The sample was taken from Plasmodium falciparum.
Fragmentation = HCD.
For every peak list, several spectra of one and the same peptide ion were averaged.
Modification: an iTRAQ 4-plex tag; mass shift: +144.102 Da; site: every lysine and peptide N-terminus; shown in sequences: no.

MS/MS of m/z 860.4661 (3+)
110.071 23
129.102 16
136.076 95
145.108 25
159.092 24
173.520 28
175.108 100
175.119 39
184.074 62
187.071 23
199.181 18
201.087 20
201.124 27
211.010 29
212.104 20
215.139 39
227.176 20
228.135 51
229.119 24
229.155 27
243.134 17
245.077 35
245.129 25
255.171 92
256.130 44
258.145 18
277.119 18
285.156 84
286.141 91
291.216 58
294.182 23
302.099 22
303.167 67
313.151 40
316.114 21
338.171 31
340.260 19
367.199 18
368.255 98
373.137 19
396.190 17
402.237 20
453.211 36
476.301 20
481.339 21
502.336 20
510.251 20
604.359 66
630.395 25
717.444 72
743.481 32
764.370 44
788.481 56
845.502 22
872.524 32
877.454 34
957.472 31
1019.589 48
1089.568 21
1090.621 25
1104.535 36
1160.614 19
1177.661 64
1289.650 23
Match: LFAQLAGEDAEISAFELQTILR, probability 99%
Modifications: only the fixed ones
Fragment ions:
110.071 23 none
129.102 16 none
136.076 95 none
145.108 25 tag ion
159.092 24 none
173.520 28 none
175.108 100 none
175.119 39 y1
184.074 62 none
187.071 23 none
199.181 18 none
201.087 20 none
201.124 27 none
211.010 29 none
212.104 20 none
215.139 39 none
227.176 20 none
228.135 51 none
229.119 24 none
229.155 27 none
243.134 17 none
245.077 35 none
245.129 25 none
255.171 92 none
256.130 44 none
258.145 18 none
277.119 18 none
285.156 84 none
286.141 91 none
291.216 58 none
294.182 23 none
302.099 22 GED internal
303.167 67 none
313.151 40 none
316.114 21 EDA internal
338.171 31 none
340.260 19 none
367.199 18 none
368.255 98 none
373.137 19 AGED internal
396.190 17 none
402.237 20 none
453.211 36 none
476.301 20 b3
481.339 21 none
502.336 20 y4
510.251 20 none
604.359 66 b4
630.395 25 y5
717.444 72 b5
743.481 32 y6
764.370 44 none
788.481 56 b6
845.502 22 b7
872.524 32 y7
877.454 34 none
957.472 31 none
1019.589 48 y8
1089.568 21 b9
1090.621 25 y9
1104.535 36 none
1160.614 19 b10
1177.661 64 y10
1289.650 23 b11